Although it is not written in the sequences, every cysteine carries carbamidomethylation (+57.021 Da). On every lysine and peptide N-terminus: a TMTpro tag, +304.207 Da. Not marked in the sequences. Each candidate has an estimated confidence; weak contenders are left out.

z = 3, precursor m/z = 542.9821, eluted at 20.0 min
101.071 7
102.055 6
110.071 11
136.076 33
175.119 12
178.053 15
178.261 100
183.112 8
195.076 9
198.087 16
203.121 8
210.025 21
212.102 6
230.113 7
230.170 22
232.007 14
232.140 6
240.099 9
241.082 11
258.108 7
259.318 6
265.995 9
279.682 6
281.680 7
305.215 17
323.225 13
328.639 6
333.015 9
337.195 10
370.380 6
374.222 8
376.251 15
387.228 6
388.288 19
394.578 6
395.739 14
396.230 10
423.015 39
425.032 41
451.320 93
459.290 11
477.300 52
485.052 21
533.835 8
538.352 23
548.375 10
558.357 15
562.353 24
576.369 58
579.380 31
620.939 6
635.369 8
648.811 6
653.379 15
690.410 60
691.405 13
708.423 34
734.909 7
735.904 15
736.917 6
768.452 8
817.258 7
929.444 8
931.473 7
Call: ATVNTQEQK, probability 99%
Mods: only the fixed ones
Calculated monoisotopic mass: 1625.9234 Da
Precursor mass error: +0.7 ppm
Matched intensity: 39%
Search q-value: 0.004
Organism: Mus musculus
Measured neutral mass: 1625.924 Da
Residues the ladder does not order: T5-Q6
Fragment annotation:
101.071,immonium Q
102.055,immonium E
281.680,y2-NH3^2+
305.215,whole tag
376.251,b1
451.320,y1
459.290,b2-H2O
477.300,b2
548.375,a3
558.357,b3-H2O
562.353,y2-NH3
576.369,b3
579.380,y2
690.410,b4
708.423,y3

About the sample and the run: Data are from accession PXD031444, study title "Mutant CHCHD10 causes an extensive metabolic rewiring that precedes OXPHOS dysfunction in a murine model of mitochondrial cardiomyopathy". The sample material stems from Mus musculus. Sample conditions: material: heart. Peptides were produced with trypsin as the protease. Instrument: Orbitrap Fusion Lumos, HCD.